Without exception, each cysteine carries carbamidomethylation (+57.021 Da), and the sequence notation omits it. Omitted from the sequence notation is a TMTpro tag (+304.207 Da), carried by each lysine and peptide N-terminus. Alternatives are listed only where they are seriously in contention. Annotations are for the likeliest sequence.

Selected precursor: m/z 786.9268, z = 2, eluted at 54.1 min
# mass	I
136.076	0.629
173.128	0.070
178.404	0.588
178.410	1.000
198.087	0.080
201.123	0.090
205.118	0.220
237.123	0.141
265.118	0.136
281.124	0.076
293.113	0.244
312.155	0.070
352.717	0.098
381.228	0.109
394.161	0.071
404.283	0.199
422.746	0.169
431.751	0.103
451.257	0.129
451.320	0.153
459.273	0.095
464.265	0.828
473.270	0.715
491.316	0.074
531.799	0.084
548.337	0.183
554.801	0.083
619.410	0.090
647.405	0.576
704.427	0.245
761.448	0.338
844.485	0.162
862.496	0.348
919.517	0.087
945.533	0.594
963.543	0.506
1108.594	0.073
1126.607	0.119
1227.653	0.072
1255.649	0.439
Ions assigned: 205.118: y2; 404.283: b1; 491.316: b2; 548.337: b3; 647.405: b4; 704.427: b5; 761.448: b6; 862.496: b7; 963.543: b8; 1126.607: b9; 1255.649: b10; 844.485: b7-H2O; 945.533: b8-H2O; 1108.594: b9-H2O; 619.410: a4; 1227.653: a10; 173.128: IS-CO internal; 201.123: IS internal; 237.123: TY-CO internal; 265.118: TY internal; 293.113: YE internal; 394.161: TYE internal; 136.076: imm Y
Peptide: VSGVGGTTYEISV [0.99]
Elemental formula: C63[13C]7H114N14[15N]2O24; Calculated monoisotopic mass: 1571.8367 Da; Precursor error: +1.5 ppm; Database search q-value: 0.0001; Observed mass: 1571.839 Da

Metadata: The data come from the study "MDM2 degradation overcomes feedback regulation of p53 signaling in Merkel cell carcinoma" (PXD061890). The sample was taken from Homo sapiens. Proteins were digested with trypsin. Spectra from Orbitrap Fusion Lumos, fragmentation method HCD.